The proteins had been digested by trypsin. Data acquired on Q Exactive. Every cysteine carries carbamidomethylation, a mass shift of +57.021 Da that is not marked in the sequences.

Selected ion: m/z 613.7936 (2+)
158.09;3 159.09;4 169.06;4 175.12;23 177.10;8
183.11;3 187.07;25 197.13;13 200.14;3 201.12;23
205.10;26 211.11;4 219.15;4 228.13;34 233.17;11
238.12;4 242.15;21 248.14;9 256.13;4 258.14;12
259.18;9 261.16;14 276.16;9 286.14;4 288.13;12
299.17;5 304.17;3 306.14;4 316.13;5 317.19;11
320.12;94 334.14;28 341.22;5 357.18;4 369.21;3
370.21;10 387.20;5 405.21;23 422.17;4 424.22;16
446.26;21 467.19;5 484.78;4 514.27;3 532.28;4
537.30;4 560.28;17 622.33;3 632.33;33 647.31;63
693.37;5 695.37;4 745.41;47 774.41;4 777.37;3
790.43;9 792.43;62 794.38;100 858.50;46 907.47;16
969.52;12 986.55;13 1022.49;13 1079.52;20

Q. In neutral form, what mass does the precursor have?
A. Result 1225.573 Da; calc: (m/z − 1.00728) × 2.

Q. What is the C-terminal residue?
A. Arginine [R].

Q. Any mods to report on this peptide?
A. No, none to report.

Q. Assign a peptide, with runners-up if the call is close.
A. {"FGDIFSNEAAR": "99%"}

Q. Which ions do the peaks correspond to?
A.
175.12	y1
317.19	y3
560.28	y5
647.31	y6
794.38	y7
907.47	y8
1022.49	y9
1079.52	y10
205.10	b2
320.12	b3
158.09	y1-NH3
177.10	a2
286.14	int GDI

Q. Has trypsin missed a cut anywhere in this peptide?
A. Zero missed sites.

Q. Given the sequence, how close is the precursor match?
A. Referenced to the computed m/z of 613.7937, the error is -0.1 ppm.

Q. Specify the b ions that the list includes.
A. b2 and b3.